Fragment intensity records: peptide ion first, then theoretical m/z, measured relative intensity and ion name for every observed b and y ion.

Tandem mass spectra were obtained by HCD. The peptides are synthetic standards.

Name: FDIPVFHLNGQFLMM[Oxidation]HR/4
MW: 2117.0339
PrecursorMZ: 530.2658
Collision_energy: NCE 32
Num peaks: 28
156.593 1 y2 2+
175.119 24 y1
263.103 100 b2
295.631 12 y4 2+
312.178 17 y2
352.173 15 y5 2+
376.187 9 b3
425.707 12 y6 2+
459.213 27 y3
467.229 3 y11 3+
516.252 11 y12 3+
518.247 4 y8 2+
549.275 3 y13 3+
575.268 10 y9 2+
581.625 73 y14 3+
590.254 85 y4
619.320 2 y15 3+
631.810 9 y10 2+
700.340 29 y11 2+
703.338 45 y5
773.874 36 y12 2+
823.408 17 y13 2+
850.406 39 y6
871.935 37 y14 2+
978.465 2 y7
1035.486 7 y8
1149.529 9 y9
1262.613 6 y10

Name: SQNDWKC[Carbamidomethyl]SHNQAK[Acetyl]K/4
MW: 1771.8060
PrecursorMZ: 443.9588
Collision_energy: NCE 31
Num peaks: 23
147.113 30 y1
216.098 52 b2
317.218 28 y2
330.141 2 b3
381.529 3 y9 3+
384.212 27 y6 2+
388.255 32 y3
427.728 15 y7 2+
443.556 72 y10 3+
445.168 12 b4
481.898 16 y11 3+
507.743 100 y8 2+
516.314 17 y4
519.912 37 y12 3+
571.790 87 y9 2+
630.357 46 y5
664.830 30 y10 2+
722.344 19 y11 2+
767.416 12 y6
779.365 3 y12 2+
843.394 3 y13 2+
854.448 11 y7
1014.479 15 y8

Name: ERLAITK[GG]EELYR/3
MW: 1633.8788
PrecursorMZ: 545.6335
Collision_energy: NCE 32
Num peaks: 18
175.119 17 y1
286.151 5 b2
338.182 22 y2
342.706 2 b6 2+
399.235 5 b3
451.266 33 y3
463.775 3 b7 2+
470.272 40 b4
476.248 8 y6 2+
526.772 10 y7 2+
528.296 2 b8 2+
580.309 66 y4
583.356 56 b5
684.404 33 b6
709.352 100 y5
926.542 2 b7
951.489 14 y6
1052.537 9 y7

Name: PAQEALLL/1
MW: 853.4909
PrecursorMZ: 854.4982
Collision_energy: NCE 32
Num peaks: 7
169.097 11 b2
245.186 3 y2
297.156 79 b3
426.198 59 b4
497.235 100 b5
610.320 80 b6
723.404 22 b7

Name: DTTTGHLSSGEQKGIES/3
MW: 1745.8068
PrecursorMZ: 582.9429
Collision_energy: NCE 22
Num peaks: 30
106.050 28 y1
217.082 57 b2
235.092 8 y2
331.179 2 y6 2+
407.190 2 b8 2+
419.177 1 b4
424.211 2 y8 2+
467.727 3 y9 2+
511.243 3 y10 2+
533.293 4 y5
543.739 4 b11 2+
613.258 1 b6
636.315 2 y12 2+
661.352 8 y6
664.826 12 y13 2+
700.326 8 b14 2+
715.350 27 y14 2+
726.342 2 b7
756.868 36 b15 2+
765.873 100 y15 2+
790.394 3 y7
813.374 7 b8
821.389 49 b16 2+
847.416 4 y8
900.406 2 b9
934.448 4 y9
957.427 1 b10
1021.480 2 y10
1086.470 2 b11
1214.528 1 b12

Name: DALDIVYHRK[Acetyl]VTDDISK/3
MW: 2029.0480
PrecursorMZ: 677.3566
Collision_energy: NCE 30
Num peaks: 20
147.113 29 y1
187.071 31 b2
234.145 20 y2
300.155 14 b3
347.229 15 y3
415.182 27 b4
462.256 13 y4
528.266 5 b5
552.306 10 y9 2+
620.836 18 y10 2+
627.335 5 b6
678.330 6 y6
702.367 44 y11 2+
751.902 63 y12 2+
777.399 4 y7
808.444 37 y13 2+
842.420 31 b14 2+
865.957 100 y14 2+
922.499 38 y15 2+
942.479 13 b16 2+

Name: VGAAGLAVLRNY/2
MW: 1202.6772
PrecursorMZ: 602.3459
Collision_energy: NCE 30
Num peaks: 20
157.097 13 b2
182.081 2 y1
228.134 38 b3
296.124 5 y2
299.171 26 b4
356.193 7 b5
452.225 13 y3
469.277 15 b6
540.314 5 b7
565.309 28 y4
639.382 3 b8
664.378 32 y5
735.415 100 y6
848.499 15 y7
905.520 51 y8
908.568 5 b10
976.557 26 y9
1022.611 1 b11
1047.595 5 y10
1104.616 11 y11

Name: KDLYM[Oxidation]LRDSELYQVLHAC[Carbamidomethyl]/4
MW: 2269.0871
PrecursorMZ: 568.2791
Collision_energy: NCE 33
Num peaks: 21
179.048 64 y1
244.129 9 b2
250.086 17 y2
300.152 6 y5 2+
357.213 7 b3
364.181 1 y6 2+
387.145 51 y3
445.713 3 y7 2+
500.229 42 y4
520.277 3 b4
526.266 2 b8 2+
569.782 9 b9 2+
599.297 47 y5
634.303 100 b10 2+
676.329 2 y16 3+
690.845 96 b11 2+
727.356 28 y6
772.377 16 b12 2+
836.406 6 b13 2+
890.419 4 y7
1267.599 3 b10

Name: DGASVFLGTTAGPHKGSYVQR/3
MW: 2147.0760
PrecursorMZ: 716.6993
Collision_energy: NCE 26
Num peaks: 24
173.056 8 b2
175.119 4 y1
244.093 10 b3
331.125 9 b4
430.193 5 b5
536.288 3 y9 2+
564.799 4 y10 2+
565.309 4 y4
577.262 5 b6
600.318 6 y11 2+
650.841 4 y12 2+
690.346 2 b7
701.365 8 y13 2+
709.363 4 y6
729.876 70 y14 2+
748.878 3 b16 2+
786.418 38 y15 2+
837.458 2 y7
859.952 100 y16 2+
909.487 20 y17 2+
953.003 23 y18 2+
988.521 5 y19 2+
1128.591 3 y10
1199.628 2 y11

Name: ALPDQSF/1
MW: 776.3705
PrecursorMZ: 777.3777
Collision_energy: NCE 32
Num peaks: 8
166.086 15 y1
185.128 2 b2
253.118 5 y2
381.177 16 y3
496.204 6 y4
525.267 3 b5
593.257 100 y5
706.341 3 y6

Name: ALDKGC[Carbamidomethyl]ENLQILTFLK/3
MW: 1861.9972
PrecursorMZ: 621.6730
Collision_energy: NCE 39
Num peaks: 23
147.113 71 y1
185.128 57 b2
204.136 2 y3 2+
260.197 89 y2
300.155 11 b3
387.676 3 b7 2+
407.265 72 y3
428.250 8 b4
444.698 10 b8 2+
485.272 14 b5
501.240 15 b9 2+
508.313 87 y4
565.269 2 b10 2+
621.397 100 y5
645.302 19 b6
734.481 73 y6
774.345 32 b7
862.540 24 y7
888.388 56 b8
975.624 6 y8
1001.472 11 b9
1089.667 2 y9
1129.531 5 b10